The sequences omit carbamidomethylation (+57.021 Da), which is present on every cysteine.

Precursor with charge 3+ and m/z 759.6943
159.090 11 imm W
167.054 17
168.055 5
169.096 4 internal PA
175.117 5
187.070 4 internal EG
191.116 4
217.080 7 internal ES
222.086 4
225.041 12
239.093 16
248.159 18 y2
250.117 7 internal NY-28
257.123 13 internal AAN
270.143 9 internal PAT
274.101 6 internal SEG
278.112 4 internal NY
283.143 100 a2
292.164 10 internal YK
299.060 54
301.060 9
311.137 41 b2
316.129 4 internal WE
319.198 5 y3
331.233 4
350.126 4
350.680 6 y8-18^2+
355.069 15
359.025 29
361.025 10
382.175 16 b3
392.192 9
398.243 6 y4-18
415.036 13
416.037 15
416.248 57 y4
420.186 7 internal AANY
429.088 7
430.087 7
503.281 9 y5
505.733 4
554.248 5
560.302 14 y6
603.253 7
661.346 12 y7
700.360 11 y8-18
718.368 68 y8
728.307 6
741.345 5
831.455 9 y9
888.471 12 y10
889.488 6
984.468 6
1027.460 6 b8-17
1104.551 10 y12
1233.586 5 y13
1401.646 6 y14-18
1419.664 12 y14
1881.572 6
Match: YFAANYKWESEGIGTGSPATK
Match probability: 99%
Also possible: none in contention
Modified residues: none | Elemental formula: C104H149N25O33 | Precursor error: -6.1 ppm | Cleavages seen: 14 of 20 | Taxon: Nitrospira moscoviensis | Measured neutral mass: 2276.061 Da

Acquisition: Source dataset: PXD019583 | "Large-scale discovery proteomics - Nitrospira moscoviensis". In terms of species, the sample is from Nitrospira moscoviensis. Conditions of this sample: run type: fraction series; strain: M-1; genome: NZ_CP011801.1; material: cells; medium: NOB mineral salts medium with nitrite; setting: membrane bioreactor, steady state; extract: soluble protein fraction, high pH reversed-phase fractionated; fraction: high pH fraction 8. enzyme=trypsin. These spectra were measured on Q Exactive.